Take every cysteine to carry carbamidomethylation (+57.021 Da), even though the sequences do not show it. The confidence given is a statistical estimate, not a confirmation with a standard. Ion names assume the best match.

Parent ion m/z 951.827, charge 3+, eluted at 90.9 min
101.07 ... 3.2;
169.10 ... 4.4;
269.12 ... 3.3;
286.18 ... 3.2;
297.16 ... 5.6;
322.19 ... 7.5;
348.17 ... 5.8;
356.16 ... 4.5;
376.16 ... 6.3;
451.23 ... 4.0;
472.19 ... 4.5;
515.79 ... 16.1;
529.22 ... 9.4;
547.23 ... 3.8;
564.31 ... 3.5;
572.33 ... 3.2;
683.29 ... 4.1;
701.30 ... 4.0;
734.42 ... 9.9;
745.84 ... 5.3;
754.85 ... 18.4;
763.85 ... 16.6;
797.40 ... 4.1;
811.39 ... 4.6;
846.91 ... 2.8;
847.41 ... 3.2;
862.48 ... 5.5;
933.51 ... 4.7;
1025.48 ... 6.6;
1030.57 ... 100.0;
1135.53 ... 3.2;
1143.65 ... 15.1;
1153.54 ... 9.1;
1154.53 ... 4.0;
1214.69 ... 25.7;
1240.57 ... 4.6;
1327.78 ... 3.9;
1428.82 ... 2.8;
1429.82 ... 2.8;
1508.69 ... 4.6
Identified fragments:
* 101.07 = Q immonium
* 169.10 = int. PA
* 269.12 = int. GGGP
* 286.18 = int. TIA
* 297.16 = int. PAQ
* 322.19 = y(2)
* 348.17 = a(5)
* 376.16 = b(5)
* 451.23 = y(3)
* 472.19 = b(7)-H2O
* 515.79 = y(9)^2+
* 529.22 = b(8)-H2O
* 547.23 = b(8)
* 564.31 = y(4)
* 572.33 = y(10)^2+
* 683.29 = b(10)-H2O
* 701.30 = b(10)
* 734.42 = y(6)
* 862.48 = y(7)
* 933.51 = y(8)
* 1025.48 = b(14)
* 1030.57 = y(9)
* 1135.53 = b(15)-H2O
* 1143.65 = y(10)
* 1153.54 = b(15)
* 1214.69 = y(11)
* 1240.57 = b(16)
* 1327.78 = y(12)
* 1428.82 = y(13)
* 1429.82 = y(13) iso1
* 1508.69 = b(19)-H2O
ID: GGGGFGGGPGPGGLQSGQTIALPAQGLIEFR, very high
Modified residues: none | Molecular formula: C126H197N37O39 | Theoretical neutral mass: 2852.4569 Da | Intensity explained: 82% | Bond coverage: 17 of 30 | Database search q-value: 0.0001 | Protein match: Transcriptional regulator protein Pur-beta (Purb, O35295) | Protein positions: 165-195 | Taxon: Mus musculus | Measured neutral mass: 2852.459 Da

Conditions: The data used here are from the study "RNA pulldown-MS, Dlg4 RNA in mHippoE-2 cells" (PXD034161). The sample derives from Mus musculus. Recorded for this sample: strain: mHippoE-2; material: hippocampal cell line lysate; extract: RNA pulldown, streptavidin-agarose, biotin elution. Peptides were produced with trypsin as the protease. Measurements were performed with Q Exactive HF as the instrument.